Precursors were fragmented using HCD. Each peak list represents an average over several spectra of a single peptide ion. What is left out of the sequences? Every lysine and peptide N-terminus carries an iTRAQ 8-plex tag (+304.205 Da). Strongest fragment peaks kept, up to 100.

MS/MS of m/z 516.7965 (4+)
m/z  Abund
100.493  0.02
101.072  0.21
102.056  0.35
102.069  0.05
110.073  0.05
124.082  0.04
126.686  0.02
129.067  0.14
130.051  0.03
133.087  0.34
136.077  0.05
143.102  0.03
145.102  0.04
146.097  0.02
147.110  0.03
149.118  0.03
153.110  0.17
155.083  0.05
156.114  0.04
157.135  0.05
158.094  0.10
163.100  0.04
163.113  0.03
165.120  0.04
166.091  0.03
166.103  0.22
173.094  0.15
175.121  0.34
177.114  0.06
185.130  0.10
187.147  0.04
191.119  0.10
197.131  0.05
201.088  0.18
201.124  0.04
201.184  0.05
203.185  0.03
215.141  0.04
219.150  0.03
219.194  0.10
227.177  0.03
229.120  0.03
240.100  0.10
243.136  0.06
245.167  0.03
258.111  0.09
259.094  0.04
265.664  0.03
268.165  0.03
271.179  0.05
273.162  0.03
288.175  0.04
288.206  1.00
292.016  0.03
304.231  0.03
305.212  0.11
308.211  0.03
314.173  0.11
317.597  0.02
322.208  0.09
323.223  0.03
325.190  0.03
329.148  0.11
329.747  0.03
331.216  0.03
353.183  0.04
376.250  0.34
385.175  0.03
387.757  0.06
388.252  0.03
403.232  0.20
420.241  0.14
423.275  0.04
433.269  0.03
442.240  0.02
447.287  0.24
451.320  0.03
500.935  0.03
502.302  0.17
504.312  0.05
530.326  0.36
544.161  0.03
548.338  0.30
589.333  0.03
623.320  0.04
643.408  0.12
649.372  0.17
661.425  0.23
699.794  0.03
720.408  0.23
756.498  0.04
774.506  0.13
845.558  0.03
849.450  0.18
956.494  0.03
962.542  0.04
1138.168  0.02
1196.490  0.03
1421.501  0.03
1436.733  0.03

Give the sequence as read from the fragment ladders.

The precursor ion at m/z 516.7965 carries charge 4+, so its neutral mass is 2063.157 Da.

Starting from water plus a proton (19.018), the y series reads from the C-terminus:
y1 175.121: +156.103 = R
y2 288.206: +113.085 = L/I
y3 403.232: +115.026 = D
y4 502.302: +99.070 = V
y5 649.372: +147.070 = F
y6 720.408: +71.036 = A
y7 849.450: +129.042 = E
y8 962.542: +113.092 = L/I
What is left from the last y ion to MH+: 1101.62 = unidentified residues

For the b series, read from the N-terminus and start from a proton (1.007):
b1 376.250: +375.243 = A with the terminal +304.21
b2 447.287: +71.037 = A
b3 548.338: +101.051 = T
b4 661.425: +113.087 = L/I
b5 774.506: +113.081 = L/I
b6 845.558: +71.052 = A

Across the two ladders, b 845.558 to the complement of y 962.542: 257.07 = unidentified residues

Putting the steps together: AATLLA[gap 257.07]LEAFVDLR. This is not a full sequence. Mass does not tell L from I, so L stands for either.

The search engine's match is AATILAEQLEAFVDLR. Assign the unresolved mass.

EQ accounts for the 257.07 gap (calc. 257.101).
Whole peptide: calculated 2063.157 Da, measured 2063.157.

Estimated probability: 0.99
Peak labels:
y1+ 175.121
y2+ 288.206
y3+ 403.232
y4+ 502.302
y5+ 649.372
y5++ 325.190
y6+ 720.408
y7+ 849.450
y8+ 962.542
b1+ 376.250
b2+ 447.287
b3+ 548.338
b4+ 661.425
b5+ 774.506
b6+ 845.558
y1-NH3+ 158.094
y2-NH3+ 271.179
b3-H2O+ 530.326
b4-H2O+ 643.408
b5-H2O+ 756.498
internal-AT-CO 145.102
internal-AT-H2O 155.083
internal-LA-CO 157.135
internal-AT 173.094
internal-LA 185.130
internal-TI-CO 187.147
internal-TI-H2O 197.131
internal-AE 201.088
internal-DL-CO 201.124
internal-TI 215.141
internal-IL 227.177
internal-DL 229.120
internal-EQ-H2O 240.100
internal-LE 243.136
internal-EQ 258.111
internal-LAE 314.173
internal-AEQ 329.148
internal-LAEQ 442.240
Q immonium 101.072
E immonium 102.056
cleaved tag 305.212